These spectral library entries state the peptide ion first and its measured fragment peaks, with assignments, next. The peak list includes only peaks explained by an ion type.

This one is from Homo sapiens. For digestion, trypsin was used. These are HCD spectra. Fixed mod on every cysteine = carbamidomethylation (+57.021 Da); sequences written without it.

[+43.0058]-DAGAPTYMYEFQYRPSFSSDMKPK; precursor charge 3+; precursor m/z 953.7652
mz = 129.102; height = 25; assignment = y1-H2O
mz = 136.076; height = 6; assignment = immonium Y
mz = 147.113; height = 5; assignment = y1
mz = 159.040; height = 6; assignment = b1
mz = 171.113; height = 11; assignment = int PT-CO
mz = 181.097; height = 8; assignment = int PT-H2O
mz = 199.108; height = 12; assignment = int PT
mz = 226.155; height = 9; assignment = y2-H2O
mz = 230.077; height = 42; assignment = b2
mz = 244.166; height = 39; assignment = y2
mz = 269.088; height = 10; assignment = b3-H2O
mz = 287.099; height = 100; assignment = b3
mz = 344.160; height = 11; assignment = int PTY-H2O
mz = 358.136; height = 14; assignment = b4
mz = 362.171; height = 12; assignment = int PTY
mz = 372.261; height = 5; assignment = y3
mz = 493.213; height = 5; assignment = int PTYM
mz = 503.302; height = 10; assignment = y4
mz = 859.417; height = 5; assignment = y14++
mz = 923.945; height = 4; assignment = y15++
mz = 924.442; height = 6; assignment = y15++ iso1
mz = 1005.478; height = 11; assignment = y16++
mz = 1070.994; height = 10; assignment = y17++
mz = 1123.542; height = 5; assignment = y10
mz = 1152.535; height = 10; assignment = y18++
mz = 1203.059; height = 7; assignment = y19++
mz = 1243.075; height = 5; assignment = y20-NH3++
mz = 1251.575; height = 29; assignment = y20++
Posterior probability: 99%